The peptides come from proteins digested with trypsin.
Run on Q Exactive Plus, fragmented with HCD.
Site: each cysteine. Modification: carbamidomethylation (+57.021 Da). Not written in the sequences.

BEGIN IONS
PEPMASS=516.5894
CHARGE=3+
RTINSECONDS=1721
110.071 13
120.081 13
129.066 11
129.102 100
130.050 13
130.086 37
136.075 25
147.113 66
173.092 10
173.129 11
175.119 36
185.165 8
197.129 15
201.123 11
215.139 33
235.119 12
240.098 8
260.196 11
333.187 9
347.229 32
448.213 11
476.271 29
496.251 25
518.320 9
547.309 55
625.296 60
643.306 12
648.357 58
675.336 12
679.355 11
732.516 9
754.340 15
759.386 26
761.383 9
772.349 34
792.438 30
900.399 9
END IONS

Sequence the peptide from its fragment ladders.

With m/z 516.5894 and charge 3+, the precursor has a neutral mass of 1546.746 Da.

y fragments, read from the C-terminus, starting with one water and one proton (19.018):
y1 147.113: +128.095 = K
y2 260.196: +113.083 = L/I
y3 347.229: +87.033 = S
y4 476.271: +129.042 = E
y5 547.309: +71.038 = A
y6 648.357: +101.048 = T
MH+ minus the last y ion: 899.40 = a stretch of undetermined residues

Starting from a proton (1.007), the b series reads from the N-terminus:
b ion 643.306: +642.299 = a stretch of undetermined residues
b ion 772.349: +129.043 = E
b ion 900.399: +128.050 = Q

From these steps alone: [642.299 Da]EQTAESLK. Leu and Ile weigh the same, so both are written L.

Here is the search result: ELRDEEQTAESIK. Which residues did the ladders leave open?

642.299 = ELRDE (calculated 642.297)
Whole peptide: calculated 1546.747 Da, measured 1546.746.

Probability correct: 99%
Peak identities:
| m/z | ion |
|---|---|
| 129.102 | y1-H2O+ |
| 130.086 | y1-NH3+ |
| 147.113 | y1+ |
| 173.092 | internal TA |
| 173.129 | internal SI-CO |
| 201.123 | internal SI |
| 215.139 | a2+ |
| 260.196 | y2+ |
| 347.229 | y3+ |
| 476.271 | y4+ |
| 496.251 | b4-H2O+ |
| 547.309 | y5+ |
| 625.296 | b5-H2O+ |
| 643.306 | b5+ |
| 648.357 | y6+ |
| 754.340 | b6-H2O+ |
| 759.386 | y7-NH3+ |
| 772.349 | b6+ |
| 900.399 | b7+ |